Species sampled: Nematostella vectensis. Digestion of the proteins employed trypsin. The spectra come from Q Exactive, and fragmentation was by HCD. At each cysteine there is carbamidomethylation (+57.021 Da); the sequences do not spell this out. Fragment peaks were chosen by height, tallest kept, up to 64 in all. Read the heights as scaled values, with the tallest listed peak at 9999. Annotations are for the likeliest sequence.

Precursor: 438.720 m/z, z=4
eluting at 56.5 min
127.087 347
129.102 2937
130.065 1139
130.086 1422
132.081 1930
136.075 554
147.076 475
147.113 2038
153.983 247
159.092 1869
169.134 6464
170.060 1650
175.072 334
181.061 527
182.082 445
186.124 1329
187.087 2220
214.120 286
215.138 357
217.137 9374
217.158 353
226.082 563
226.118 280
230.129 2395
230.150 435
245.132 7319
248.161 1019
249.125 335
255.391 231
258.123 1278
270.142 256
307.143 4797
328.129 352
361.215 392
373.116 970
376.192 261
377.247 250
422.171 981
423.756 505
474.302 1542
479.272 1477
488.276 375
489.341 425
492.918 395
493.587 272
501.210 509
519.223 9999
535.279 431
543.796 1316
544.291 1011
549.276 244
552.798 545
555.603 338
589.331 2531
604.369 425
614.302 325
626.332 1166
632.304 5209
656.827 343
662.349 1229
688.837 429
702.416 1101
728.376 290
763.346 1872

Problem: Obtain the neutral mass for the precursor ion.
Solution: Using (m/z − 1.00728) × 4, the mass is 1750.851 Da.

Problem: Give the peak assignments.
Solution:
y1	147.11
y2	248.16
y4	489.34
y5	604.37
y7 2+	423.76
y8 2+	488.28
y9 2+	552.80
y10 2+	626.33
b2	258.12
b4	501.21
y1-H2O	129.10
y1-NH3	130.09
y2-H2O	230.15
y8-H2O 2+	479.27
y9-H2O 2+	543.80
y9-NH3 2+	544.29
a2	230.13
W immonium	159.09

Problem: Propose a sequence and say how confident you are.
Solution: AWENFEENKDKLTK, probability 99%

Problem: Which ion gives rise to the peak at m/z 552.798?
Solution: It is y9 2+ at m/z 552.798: the last 9 residues (EENKDKLTK), charge 2+.

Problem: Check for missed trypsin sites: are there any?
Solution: Total missed: 2 (after K9 and K11).